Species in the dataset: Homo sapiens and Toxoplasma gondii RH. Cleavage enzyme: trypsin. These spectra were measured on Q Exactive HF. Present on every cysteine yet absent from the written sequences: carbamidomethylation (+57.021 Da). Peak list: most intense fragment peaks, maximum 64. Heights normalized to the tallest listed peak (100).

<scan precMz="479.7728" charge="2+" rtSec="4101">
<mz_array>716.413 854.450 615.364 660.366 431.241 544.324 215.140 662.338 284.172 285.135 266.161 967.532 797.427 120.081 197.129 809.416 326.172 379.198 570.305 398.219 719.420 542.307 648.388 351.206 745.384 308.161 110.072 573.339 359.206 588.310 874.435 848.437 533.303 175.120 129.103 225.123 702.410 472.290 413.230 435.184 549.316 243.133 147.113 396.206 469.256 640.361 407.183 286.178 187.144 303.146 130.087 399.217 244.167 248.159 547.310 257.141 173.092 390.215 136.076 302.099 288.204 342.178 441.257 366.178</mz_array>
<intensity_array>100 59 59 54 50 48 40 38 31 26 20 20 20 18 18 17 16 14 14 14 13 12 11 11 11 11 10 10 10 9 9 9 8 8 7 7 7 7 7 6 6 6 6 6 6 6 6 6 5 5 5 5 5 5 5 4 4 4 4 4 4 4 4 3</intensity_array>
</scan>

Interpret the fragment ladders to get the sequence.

The precursor's neutral mass is 957.531 Da, given m/z 479.7728 and charge 2+.

Start at 19.018 (water plus a proton) and follow the y series from the C-terminus:
y1 147.113: +128.095 = K
y2 284.172: +137.059 = H
y3 431.241: +147.069 = F
y4 544.324: +113.083 = L/I
y5 615.364: +71.040 = A
y6 716.413: +101.049 = T
The whole peptide (MH+) lies 242.13 above the last y ion, matching a gap consistent with E + L/I, or K + N

Sequence with mass gaps: <gap 242.13>TALFHK. Any L could be I.

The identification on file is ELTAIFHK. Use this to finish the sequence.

Gap 242.13 -> EL (242.127)
The whole peptide comes to 957.528 Da, against 957.531 measured.

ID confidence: 99%
Marked peaks:
- 110.072: imm H
- 120.081: imm F
- 129.103: y1-H2O
- 130.087: y1-NH3
- 147.113: y1
- 173.092: int TA
- 215.140: a2
- 225.123: b2-H2O
- 243.133: b2
- 257.141: int FH-CO
- 266.161: y2-H2O
- 284.172: y2
- 285.135: int FH
- 286.178: int LTA
- 326.172: b3-H2O
- 398.219: int IFH
- 413.230: y3-H2O
- 431.241: y3
- 469.256: int AIFH
- 544.324: y4
- 615.364: y5
- 716.413: y6